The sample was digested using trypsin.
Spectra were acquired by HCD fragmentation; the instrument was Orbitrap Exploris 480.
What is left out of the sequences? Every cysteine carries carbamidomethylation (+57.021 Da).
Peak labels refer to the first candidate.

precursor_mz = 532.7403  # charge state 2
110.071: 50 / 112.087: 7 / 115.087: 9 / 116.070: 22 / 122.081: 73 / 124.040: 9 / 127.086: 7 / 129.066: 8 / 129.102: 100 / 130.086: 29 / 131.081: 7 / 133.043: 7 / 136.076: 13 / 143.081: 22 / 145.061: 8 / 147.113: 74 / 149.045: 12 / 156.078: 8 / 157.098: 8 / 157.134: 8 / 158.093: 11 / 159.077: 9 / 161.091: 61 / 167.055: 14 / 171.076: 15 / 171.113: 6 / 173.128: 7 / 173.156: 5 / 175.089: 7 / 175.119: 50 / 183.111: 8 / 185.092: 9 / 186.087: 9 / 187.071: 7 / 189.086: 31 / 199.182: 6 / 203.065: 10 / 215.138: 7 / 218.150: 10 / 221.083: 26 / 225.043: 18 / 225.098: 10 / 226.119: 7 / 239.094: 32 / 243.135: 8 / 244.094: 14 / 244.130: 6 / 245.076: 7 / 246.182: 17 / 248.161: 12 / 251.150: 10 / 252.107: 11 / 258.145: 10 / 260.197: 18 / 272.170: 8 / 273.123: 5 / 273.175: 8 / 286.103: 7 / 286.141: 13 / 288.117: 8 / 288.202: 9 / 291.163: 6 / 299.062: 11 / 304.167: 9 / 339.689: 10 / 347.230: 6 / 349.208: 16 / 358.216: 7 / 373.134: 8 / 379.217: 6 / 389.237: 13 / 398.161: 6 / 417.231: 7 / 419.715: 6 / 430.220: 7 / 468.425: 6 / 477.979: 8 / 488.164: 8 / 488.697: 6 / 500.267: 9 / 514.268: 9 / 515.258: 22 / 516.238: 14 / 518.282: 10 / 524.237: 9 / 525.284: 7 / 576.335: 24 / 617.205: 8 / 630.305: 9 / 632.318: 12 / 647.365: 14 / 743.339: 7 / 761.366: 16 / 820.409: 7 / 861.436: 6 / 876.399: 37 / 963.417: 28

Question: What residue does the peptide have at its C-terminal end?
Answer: Lysine, K.

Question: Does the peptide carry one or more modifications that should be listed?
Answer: None to report.

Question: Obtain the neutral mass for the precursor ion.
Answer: (m/z − 1.00728) × 2 = 1063.466 Da.

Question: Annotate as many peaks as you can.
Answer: 147.113: y1 | 260.197: y2 | 389.237: y3 | 518.282: y4 | 632.318: y5 | 761.366: y6 | 876.399: y7 | 963.417: y8 | 189.086: b2 | 129.102: y1-H2O | 130.086: y1-NH3 | 500.267: y4-H2O | 171.076: b2-H2O | 286.103: b3-H2O | 161.091: a2 | 373.134: int(ENE) | 488.164: int(DENE)

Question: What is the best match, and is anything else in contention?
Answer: TSDENEEIK 99%

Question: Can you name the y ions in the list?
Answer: y1, y2, y3, y4, y5, y6, y7 and y8.

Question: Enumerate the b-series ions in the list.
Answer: b2.

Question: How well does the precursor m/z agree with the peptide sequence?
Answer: The theoretical m/z is 532.7408, which gives an error of -0.8 ppm.